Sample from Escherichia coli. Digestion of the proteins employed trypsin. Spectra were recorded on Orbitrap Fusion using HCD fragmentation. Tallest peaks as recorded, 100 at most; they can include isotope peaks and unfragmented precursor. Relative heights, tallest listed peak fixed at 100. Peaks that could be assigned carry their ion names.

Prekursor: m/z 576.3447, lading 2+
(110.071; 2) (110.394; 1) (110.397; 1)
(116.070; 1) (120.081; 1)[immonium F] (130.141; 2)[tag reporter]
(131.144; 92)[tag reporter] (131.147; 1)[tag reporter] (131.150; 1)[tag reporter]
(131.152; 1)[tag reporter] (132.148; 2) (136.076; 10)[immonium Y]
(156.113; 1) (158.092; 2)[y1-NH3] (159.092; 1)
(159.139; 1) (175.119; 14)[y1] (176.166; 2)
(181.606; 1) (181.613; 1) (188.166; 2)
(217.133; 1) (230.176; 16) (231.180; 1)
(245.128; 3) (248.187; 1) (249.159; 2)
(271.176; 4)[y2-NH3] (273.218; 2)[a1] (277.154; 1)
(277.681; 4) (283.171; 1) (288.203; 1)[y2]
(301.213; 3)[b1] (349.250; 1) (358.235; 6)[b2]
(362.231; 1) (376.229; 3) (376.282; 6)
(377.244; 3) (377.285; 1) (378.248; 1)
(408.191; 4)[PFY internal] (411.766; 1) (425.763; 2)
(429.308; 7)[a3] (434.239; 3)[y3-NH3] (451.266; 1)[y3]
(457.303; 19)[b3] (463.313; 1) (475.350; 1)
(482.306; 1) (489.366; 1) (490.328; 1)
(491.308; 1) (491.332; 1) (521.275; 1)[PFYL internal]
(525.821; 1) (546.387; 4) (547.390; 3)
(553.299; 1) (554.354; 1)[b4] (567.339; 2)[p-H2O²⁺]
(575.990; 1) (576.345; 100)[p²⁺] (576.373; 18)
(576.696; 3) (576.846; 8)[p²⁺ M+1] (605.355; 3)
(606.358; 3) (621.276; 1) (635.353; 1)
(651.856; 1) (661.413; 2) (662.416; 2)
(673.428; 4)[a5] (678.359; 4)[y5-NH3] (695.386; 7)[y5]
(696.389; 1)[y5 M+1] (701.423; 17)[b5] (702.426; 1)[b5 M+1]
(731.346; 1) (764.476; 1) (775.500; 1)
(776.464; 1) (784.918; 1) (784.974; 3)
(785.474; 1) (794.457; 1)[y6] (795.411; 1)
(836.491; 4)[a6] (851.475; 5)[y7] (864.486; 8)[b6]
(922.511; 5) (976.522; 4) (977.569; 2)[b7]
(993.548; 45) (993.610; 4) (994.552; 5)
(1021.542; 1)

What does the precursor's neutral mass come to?
(m/z − 1.00728) × 2 = 1150.675 Da.

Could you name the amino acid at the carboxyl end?
That is arginine (R).

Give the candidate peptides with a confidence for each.
[+229.1629]-AGVPFYLR
Certainty: high, 99%